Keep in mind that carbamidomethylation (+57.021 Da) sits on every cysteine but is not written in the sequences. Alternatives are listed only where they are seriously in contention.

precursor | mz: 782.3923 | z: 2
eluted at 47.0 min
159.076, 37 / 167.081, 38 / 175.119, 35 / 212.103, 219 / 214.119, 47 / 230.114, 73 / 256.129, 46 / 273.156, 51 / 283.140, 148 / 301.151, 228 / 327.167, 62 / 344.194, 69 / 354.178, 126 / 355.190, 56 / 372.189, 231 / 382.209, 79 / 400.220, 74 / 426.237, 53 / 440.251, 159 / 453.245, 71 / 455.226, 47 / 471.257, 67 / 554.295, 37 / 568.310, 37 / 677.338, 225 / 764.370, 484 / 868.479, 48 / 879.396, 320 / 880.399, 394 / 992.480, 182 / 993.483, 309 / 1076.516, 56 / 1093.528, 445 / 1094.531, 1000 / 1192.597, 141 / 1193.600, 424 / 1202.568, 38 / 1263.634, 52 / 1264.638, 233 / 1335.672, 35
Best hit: ASAAAVTLDSPGANYR
Reliability: firm, 99%
PTMs: none | Calculated mass: 1562.7689 Da | Explained intensity: 51% | Protein match: K(+) efflux antiporter 2 (KIW84_045189, A0A9D4XHX9) | Taxon: Pisum sativum
What each peak is: 159.08 b2 | 175.12 y1 | 212.10 b3-18 | 214.12 AAA internal | 230.11 b3 | 273.16 a4 | 283.14 b4-18 | 301.15 b4 | 344.19 a5 | 354.18 b5-18 | 372.19 b5 | 453.25 b6-18 | 471.26 b6 | 554.30 b7-18 | 677.34 y6 | 764.37 y7 | 879.40 y8 | 992.48 y9 | 1093.53 y10 | 1192.60 y11 | 1263.63 y12

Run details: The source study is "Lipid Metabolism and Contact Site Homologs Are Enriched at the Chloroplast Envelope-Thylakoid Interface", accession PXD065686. Material from Lathyrus oleraceus was analysed. Experimental condition: material: chloroplast membrane fraction; extract: sucrose gradient membrane fraction, in-gel tryptic digest. Digestion protease: trypsin. Spectrometer: Orbitrap Eclipse.